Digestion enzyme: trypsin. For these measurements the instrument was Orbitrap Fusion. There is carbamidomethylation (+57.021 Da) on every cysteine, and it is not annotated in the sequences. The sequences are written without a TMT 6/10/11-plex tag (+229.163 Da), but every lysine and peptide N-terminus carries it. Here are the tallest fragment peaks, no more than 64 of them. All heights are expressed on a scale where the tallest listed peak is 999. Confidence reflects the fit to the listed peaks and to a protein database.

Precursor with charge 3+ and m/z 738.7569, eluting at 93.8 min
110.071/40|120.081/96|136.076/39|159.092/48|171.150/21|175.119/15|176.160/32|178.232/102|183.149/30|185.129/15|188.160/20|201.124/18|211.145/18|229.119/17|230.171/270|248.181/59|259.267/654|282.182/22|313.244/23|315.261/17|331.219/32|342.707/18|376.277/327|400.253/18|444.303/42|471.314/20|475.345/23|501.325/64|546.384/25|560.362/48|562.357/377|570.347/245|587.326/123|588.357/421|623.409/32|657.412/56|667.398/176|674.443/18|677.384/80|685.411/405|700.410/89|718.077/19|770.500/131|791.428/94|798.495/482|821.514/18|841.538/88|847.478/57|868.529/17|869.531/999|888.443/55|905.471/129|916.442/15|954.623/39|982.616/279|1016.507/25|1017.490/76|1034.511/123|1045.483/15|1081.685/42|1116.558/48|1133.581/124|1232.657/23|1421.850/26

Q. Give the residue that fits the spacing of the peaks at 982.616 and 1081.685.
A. The interval measures 99.069 and matches valine (V), residue mass 99.068.

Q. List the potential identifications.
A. TLGSPIALVVENNDWK
Assignment confidence: near certain
Next best: none in contention

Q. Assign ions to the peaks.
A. b7 869.531; b6 798.495; b4 588.357; b5 685.411; y2 562.357; y1 376.277; b8 982.616; whole tag 230.171; b4-H2O 570.347; b5-H2O 667.398; a6 770.500; y5 905.471; y7 1133.581; y6 1034.511; y4 791.428; a7 841.538; y3 677.384; y6-NH3 1017.490; b3 501.325; a5 657.412; y5-NH3 888.443; y7-NH3 1116.558; imm W 159.092; a4 560.362; b2 444.303; b9 1081.685; a8 954.623; b1 331.219; internal-PI-CO 183.149; y6-H2O 1016.507; y8 1232.657; internal-PIA 282.182; internal-VE-CO 201.124; internal-PI 211.145; internal-VE 229.119; internal-IA 185.129

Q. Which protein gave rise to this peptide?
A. Chorismate synthase (aroC, P31104), residues 67 to 82.

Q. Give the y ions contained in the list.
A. y1, y2, y3, y4, y5, y6, y7 and y8.

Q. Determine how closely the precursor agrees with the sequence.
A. By calculation the m/z is 738.7560, which means an error of +1.2 ppm.